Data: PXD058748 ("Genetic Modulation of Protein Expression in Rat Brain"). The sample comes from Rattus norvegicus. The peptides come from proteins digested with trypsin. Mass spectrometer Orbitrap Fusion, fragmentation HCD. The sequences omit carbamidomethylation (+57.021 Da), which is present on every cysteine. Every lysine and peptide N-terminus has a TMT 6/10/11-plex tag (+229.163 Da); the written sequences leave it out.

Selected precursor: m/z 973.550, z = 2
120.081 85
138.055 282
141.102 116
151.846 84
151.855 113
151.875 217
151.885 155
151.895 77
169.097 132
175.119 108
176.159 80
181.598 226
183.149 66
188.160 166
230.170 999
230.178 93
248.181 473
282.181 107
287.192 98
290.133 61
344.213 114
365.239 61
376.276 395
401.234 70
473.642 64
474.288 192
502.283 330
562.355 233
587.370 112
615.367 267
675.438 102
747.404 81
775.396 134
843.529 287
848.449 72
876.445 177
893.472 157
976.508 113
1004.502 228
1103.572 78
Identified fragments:
intact tag	230.170
PAL internal	282.181
b1	287.192
b2	344.213
y1	376.276
b3	401.234
a4	474.288
b4	502.283
y2	562.355
a5	587.370
b5	615.367
y3	675.438
a6	747.404
b6	775.396
y5	843.529
a7	848.449
b7	876.445
a8	976.508
b8	1004.502
b9	1103.572
Match: GGGTLCTQVPALWK, probability 0.99
Mods: only the fixed ones
Chemical formula: C82[13C]8H146N20[15N]2O23S
Calculated monoisotopic mass: 1945.0861 Da
Intensity explained: 60%
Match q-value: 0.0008
Species: Rattus norvegicus